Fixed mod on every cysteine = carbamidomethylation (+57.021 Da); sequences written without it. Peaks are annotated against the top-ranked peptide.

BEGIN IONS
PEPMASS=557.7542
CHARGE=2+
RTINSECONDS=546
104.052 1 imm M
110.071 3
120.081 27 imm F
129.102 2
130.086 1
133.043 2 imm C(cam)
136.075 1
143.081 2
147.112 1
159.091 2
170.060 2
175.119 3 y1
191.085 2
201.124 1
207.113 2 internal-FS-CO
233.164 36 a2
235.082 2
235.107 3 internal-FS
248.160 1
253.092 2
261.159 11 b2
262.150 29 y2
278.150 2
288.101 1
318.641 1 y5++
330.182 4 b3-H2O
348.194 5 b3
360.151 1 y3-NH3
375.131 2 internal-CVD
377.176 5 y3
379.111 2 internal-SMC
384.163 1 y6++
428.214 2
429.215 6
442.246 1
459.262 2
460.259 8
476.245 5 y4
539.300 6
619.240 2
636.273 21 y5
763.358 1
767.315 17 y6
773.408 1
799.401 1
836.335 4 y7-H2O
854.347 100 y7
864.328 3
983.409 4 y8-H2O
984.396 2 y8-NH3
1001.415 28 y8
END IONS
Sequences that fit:
- IFSMCVDSR 99%
Molecular formula: C46H75N13O15S2; Theoretical neutral mass: 1113.4947 Da; Mass error: -0.8 ppm; Matched intensity: 84%; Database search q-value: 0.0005; Residues whose order the peaks leave open: none

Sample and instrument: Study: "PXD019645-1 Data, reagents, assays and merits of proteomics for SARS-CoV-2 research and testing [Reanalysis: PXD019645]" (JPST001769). Protein cleavage by trypsin. MS/MS acquired on Orbitrap Fusion Lumos.